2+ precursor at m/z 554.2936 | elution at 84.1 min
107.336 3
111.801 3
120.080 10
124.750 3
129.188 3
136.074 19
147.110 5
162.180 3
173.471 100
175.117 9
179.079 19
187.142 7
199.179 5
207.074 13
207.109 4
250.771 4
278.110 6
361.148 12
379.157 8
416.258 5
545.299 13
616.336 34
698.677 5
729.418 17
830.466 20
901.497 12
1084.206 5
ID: [Carbamyl]-YATLAEQLR (highly likely, 85%)
PTMs: carbamylation on the N-terminus | Chemical formula: C48H78N14O16 | Monoisotopic mass: 1106.5720 Da | Intensity explained: 54% | Bonds covered: 7 of 8 | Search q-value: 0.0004 | Protein's organism: Labeo rohita | Precursor neutral mass: 1106.573 Da | Order not shown by the fragments: Q7-L8
Matched peaks: 136.074 -> imm Y, 175.117 -> y(1)+, 179.079 -> a(1)+, 207.074 -> b(1)+, 278.110 -> b(2)+, 361.148 -> b(3)-H2O+, 379.157 -> b(3)+, 416.258 -> y(3)+, 545.299 -> y(4)+, 616.336 -> y(5)+, 729.418 -> y(6)+, 830.466 -> y(7)+, 901.497 -> y(8)+

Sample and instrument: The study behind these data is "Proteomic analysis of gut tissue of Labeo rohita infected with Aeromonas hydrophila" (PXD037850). Sample: Labeo rohita. Recorded for this sample: material: intestine tissue; treatment: vehicle (PBS injection); time: 48 hours post infection. Proteins were cut into peptides with trypsin. Instrument = Orbitrap Fusion; fragmentation = HCD.